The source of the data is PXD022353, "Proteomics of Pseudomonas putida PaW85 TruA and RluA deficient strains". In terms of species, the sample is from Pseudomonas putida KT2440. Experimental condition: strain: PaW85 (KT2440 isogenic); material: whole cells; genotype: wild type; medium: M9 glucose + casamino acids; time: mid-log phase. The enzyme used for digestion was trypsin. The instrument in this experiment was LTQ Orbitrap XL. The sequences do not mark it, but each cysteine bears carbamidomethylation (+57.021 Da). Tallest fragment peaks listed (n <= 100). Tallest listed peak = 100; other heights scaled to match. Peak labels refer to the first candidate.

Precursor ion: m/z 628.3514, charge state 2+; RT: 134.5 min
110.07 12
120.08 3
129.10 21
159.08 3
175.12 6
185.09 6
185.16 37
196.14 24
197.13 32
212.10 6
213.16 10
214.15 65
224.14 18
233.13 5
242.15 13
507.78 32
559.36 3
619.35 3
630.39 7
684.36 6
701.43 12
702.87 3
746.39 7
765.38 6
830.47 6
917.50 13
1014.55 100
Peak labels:
  175.12 y(1)
  559.36 y(5)
  630.39 y(6)
  701.43 y(7)
  830.47 y(8)
  917.50 y(9)
  1014.55 y(10)
  507.78 y(10)++
  242.15 b(2)
  224.14 b(2)-H2O
  214.15 a(2)
  619.35 p-H2O++
  185.09 int(PS)
Call: QLPSEAALSLAR 99%
Molecular formula: C54H94N16O18 | Calculated mass: 1254.6932 Da | Precursor mass error: -3.9 ppm | Intensity explained: 62% | Backbone bonds with an ion: 7 of 11 | From protein: Flagellin FlaG (PP_4377, Q88ES6) | Residues: 89-100 | Observed mass: 1254.688 Da